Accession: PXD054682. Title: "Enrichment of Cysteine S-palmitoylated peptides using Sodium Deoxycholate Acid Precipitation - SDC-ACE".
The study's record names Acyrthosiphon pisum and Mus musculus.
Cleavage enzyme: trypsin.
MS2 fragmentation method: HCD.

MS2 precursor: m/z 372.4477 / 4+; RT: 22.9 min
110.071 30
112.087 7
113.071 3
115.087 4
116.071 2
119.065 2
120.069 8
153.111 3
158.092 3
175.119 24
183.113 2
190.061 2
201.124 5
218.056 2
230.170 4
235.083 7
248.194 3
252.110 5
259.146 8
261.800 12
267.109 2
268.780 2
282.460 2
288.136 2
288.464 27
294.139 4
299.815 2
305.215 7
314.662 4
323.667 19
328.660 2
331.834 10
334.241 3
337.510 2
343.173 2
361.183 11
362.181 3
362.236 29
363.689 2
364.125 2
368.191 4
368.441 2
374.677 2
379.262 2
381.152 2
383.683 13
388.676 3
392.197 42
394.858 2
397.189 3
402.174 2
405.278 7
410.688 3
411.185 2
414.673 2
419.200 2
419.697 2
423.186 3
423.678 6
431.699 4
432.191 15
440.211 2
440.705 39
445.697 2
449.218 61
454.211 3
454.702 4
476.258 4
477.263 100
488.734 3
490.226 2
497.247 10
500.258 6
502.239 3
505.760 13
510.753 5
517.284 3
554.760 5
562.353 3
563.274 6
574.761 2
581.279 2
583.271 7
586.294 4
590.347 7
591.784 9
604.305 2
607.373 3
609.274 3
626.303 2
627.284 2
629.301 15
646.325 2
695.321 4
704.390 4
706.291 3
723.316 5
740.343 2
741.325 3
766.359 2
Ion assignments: 110.071 (Imm-H) | 112.087 (Imm-R-NH3) | 158.092 (y1-NH3) | 175.119 (y1) | 252.110 (internal-NH) | 259.146 (y4++) | 261.800 (y6+++) | 267.109 (internal-HE) | 299.815 (y7+++) | 305.215 (cleaved tag) | 314.662 (y5-H2O++) | 323.667 (y5++) | 334.241 (a1) | 337.510 (y8+++) | 343.173 (y3-H2O) | 361.183 (y3) | 362.236 (b1) | 368.191 (prec-NH3++++) | 368.441 (prec-NH3++++ isotope) | 381.152 (internal-NHE) | 383.683 (y6-NH3++) | 392.197 (y6++) | 440.211 (y7-H2O++) | 440.705 (y7-NH3++) | 449.218 (y7++) | 477.263 (b2) | 497.247 (y8-NH3++) | 500.258 (y4-NH3) | 505.760 (y8++) | 517.284 (y4) | 554.760 (y9-NH3++) | 562.353 (a3) | 563.274 (y9++) | 590.347 (b3) | 629.301 (y5-NH3) | 646.325 (y5) | 704.390 (b4) | 766.359 (y6-NH3)
Proposed peptides:
1. (+304.21)-GDINHERGER (99%)
PTMs: a TMTpro tag on the N-terminus | Elemental formula: C54[13C]7H100N20[15N]2O21 | Monoisotopic mass: 1485.7609 Da | Precursor error: +0.5 ppm | Cleavages seen: 8 of 9 | Protein: Sodium/potassium-transporting ATPase subunit beta-1 (Atp1b1, P14094) | Measured neutral mass: 1485.762 Da